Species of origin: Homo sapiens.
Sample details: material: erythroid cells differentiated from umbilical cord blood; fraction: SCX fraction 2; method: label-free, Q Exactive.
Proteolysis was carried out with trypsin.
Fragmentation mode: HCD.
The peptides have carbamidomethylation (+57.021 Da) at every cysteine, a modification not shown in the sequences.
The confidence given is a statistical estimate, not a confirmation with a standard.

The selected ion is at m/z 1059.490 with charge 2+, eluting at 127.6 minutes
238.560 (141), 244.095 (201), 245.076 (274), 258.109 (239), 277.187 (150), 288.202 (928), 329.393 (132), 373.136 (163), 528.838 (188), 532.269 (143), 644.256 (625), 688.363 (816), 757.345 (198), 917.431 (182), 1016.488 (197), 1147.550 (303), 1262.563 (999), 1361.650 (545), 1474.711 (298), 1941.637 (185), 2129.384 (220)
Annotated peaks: 245.076 = b2; 258.109 = internal Q(deam)Q; 288.202 = y2; 373.136 = b3; 532.269 = y4; 644.256 = b6; 688.363 = y6; 757.345 = b7; 917.431 = y8; 1016.488 = y9; 1147.550 = y10; 1262.563 = y11; 1361.650 = y12; 1474.711 = y13
Putative peptide: DQ(deam)QEAALVDMVNDGVEDLR
Probability: 0.70
Not ruled out: DQQ(deam)EAALVDMVNDGVEDLR (0.30)
Same sequence; the site is what is uncertain.
Protein: Glutathione S-transferase P (GSTP1, P09211) | Location: 83-101 | Protein's organism: Homo sapiens | Measured neutral mass: 2116.965 Da